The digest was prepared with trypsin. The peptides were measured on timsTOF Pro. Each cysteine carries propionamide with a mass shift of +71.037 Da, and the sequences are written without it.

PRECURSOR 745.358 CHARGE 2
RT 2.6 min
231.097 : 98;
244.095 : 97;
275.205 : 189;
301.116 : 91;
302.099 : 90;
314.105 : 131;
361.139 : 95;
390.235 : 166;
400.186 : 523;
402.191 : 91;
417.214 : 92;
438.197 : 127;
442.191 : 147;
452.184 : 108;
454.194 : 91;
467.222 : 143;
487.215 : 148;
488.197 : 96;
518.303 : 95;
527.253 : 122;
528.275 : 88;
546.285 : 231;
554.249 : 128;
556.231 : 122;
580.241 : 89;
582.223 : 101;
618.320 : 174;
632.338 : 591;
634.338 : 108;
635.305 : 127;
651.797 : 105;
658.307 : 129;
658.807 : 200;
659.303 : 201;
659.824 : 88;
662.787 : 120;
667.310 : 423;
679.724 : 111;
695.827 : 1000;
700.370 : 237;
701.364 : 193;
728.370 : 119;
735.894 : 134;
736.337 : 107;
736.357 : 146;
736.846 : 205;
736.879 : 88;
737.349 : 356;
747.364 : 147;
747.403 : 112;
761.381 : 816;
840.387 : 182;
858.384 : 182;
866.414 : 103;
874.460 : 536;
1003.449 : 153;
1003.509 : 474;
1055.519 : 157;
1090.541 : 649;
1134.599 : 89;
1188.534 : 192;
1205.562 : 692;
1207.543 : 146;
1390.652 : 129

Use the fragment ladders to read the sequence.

The 2+ precursor at m/z 745.358 corresponds to a neutral mass of 1488.701 Da.

y ladder, read from the C-terminal end, beginning with water plus a proton (19.018):
y2 275.205: +256.187 = a mass that would fit K + K
y3 390.235: +115.030 = D
y4 518.303: +128.068 = Q
y5 632.338: +114.035 = N
y6 761.381: +129.043 = E
y7 874.460: +113.079 = L/I
y8 1003.509: +129.049 = E
y9 1090.541: +87.032 = S
y10 1205.562: +115.021 = D
y12 1390.652: +185.090 = tentatively A + N, or G + Q, order unknown
How far from the last y ion to MH+? 99.06 = V

b ladder as read from the N-terminus, with a proton (1.007) as the base:
b 400.186: +399.179 = a gap that this step does not resolve
b 487.215: +87.029 = S
b 858.384: +371.169 = a gap that this step does not resolve

Putting the steps together: V(185.090 Da)DSELENQD(256.187 Da). This is not a full sequence. L is written for L/I.

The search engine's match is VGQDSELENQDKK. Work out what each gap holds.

The gap of 185.090 is GQ, calculated 185.080.
The gap of 256.187 is KK, calculated 256.190.
Peptide mass: 1488.706 Da (calculated).

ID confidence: high, 99%
Identified fragments:
275.21  y2
390.24  y3
518.30  y4
632.34  y5
761.38  y6
874.46  y7
1003.51  y8
1090.54  y9
1205.56  y10
667.31  y11++
1390.65  y12
695.83  y12++
400.19  b4
487.22  b5
858.38  b8
1188.53  y10-NH3
658.31  y11-H2O++
658.81  y11-NH3++
840.39  b8-H2O
736.36  p-H2O++
736.85  p-NH3++
244.10  int. QD
301.12  int. GQD
659.30  y11-NH3++ 13C
737.35  p-NH3++ 13C